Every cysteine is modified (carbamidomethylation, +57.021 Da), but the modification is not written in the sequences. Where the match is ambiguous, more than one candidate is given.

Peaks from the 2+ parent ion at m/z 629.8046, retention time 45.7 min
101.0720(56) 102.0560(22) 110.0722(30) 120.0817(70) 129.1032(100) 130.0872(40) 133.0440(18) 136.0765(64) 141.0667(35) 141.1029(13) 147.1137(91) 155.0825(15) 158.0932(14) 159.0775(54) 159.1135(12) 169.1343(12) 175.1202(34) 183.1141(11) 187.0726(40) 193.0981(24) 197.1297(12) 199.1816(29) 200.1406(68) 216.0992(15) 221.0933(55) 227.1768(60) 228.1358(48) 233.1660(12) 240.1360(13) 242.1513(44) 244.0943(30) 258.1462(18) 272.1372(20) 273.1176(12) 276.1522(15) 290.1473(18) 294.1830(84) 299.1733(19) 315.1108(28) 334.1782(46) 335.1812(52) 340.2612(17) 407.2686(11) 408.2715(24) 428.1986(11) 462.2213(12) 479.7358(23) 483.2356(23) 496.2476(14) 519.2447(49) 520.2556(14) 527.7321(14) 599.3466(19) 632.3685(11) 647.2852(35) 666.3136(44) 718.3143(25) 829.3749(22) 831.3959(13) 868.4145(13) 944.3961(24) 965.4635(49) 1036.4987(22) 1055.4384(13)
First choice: CPGLIAPDQCK
Confidence: more likely than not
Runners-up: none
Precursor neutral mass: 1257.595 Da
Fragment annotation:
y1-H2O 129.1032
y1 147.1137
imm Q 101.0720
y1-NH3 130.0872
y5 647.2852
b3 315.1108
y6 718.3143
a1 133.0440
y7 831.3959
b4 428.1986

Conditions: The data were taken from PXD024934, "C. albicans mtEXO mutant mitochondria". Derived from Candida albicans. The study examines how loss of the main mitochondrial RNA-degrading complex (mtEXO) changes the mitochondrial proteome of Candida albicans. Proteins from mitochondria isolated from mutant and control strains were compared by LC-MS/MS. The sample: material: isolated mitochondria; extract: FASP trypsin digest. Protease for the digest: trypsin. Instrument: LTQ Orbitrap Elite, HCD.